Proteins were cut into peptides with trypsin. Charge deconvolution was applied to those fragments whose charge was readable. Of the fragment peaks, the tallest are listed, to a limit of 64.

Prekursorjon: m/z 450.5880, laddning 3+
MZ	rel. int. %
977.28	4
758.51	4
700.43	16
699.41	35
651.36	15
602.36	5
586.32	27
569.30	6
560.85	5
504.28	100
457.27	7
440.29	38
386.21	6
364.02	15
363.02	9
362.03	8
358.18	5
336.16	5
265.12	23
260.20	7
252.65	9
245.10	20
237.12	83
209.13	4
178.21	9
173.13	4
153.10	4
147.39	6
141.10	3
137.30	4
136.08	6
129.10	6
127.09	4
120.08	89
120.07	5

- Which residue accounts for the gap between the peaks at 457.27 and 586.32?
  Taking the difference yields 129.05, in agreement with glutamate (E), residue mass 129.04.

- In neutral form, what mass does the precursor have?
  1348.742 Da, i.e. (m/z − 1.00728) × 3.

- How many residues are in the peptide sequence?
  Number of residues: 11.

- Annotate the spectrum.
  [(260.20, "y2"), (504.28, "y4"), (252.65, "y4^2+"), (651.36, "y5"), (457.27, "b4"), (586.32, "b5"), (699.41, "b6"), (129.10, "y1-H2O"), (440.29, "y4-CH4SO"), (569.30, "b5-NH3"), (245.10, "internal PM[+15.9949]"), (358.18, "internal PM[+15.9949]L"), (120.08, "immonium F")]

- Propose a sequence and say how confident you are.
  KNTLELFPM[+15.9949]LK
Reliability: 99%
Also possible: n/a

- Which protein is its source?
  Glycerol-3-phosphate dehydrogenase (SFRICE_013357, A0A2H1VKH5, Spodoptera frugiperda), residues 194 to 204 (other genes whose proteins hold it: 2).

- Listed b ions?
  b4, b5 and b6.

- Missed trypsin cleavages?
  The count is 1, after K1.

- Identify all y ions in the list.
  y2, y4 and y5.